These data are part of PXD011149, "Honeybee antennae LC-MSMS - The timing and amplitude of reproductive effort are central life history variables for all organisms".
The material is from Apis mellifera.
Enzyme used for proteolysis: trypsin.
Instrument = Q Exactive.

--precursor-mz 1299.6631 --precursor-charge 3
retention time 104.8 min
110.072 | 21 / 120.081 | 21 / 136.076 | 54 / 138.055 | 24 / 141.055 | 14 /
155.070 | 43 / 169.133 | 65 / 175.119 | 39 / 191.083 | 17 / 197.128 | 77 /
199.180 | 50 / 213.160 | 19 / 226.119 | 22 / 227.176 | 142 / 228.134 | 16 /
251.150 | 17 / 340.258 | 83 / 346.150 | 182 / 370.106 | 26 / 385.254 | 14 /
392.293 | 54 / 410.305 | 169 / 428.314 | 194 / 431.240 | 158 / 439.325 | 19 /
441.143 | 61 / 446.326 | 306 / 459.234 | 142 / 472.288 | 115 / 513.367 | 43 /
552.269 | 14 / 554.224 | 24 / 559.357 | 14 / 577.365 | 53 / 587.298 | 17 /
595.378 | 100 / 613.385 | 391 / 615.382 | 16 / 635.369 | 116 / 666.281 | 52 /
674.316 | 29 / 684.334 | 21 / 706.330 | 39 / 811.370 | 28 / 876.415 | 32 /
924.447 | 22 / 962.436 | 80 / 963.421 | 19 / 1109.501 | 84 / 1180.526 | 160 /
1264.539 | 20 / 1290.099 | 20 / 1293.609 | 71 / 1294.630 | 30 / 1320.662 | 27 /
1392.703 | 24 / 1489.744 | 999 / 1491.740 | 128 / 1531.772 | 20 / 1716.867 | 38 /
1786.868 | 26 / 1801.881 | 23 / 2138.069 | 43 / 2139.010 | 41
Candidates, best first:
1) LLIVTDPSTDHQPITEASYVNIPVIAFC[+57.0215]NTDSPLR (confidence 90%)
Calculated mass: 3895.9666 Da
Backbone bonds with an ion: 14 of 34
Observed mass: 3895.967 Da
Residues the ladder does not order: T5-Q12, P13-V20, N21-I22, C28-D31, P33-L34
Annotated peaks: 1489.744: y13 | 1180.526: y10 | 227.176: b2 | 472.288: y4 | 1109.501: y9 | 340.258: b3 | 962.436: y8 | 197.128: int(PV) | 1293.609: y11 | 169.133: int(PV-CO) | 136.076: imm(Y) | 666.281: int(PSTDHQ) | 199.180: a2 | 175.119: y1 | 1716.867: y15 | 1320.662: b12 | 1392.703: y12 | 226.119: int(QP) | 120.081: imm(F) | 110.072: imm(H) | 213.160: int(IV) | 439.325: b4 | 228.134: y4-NH3++ | 385.254: y3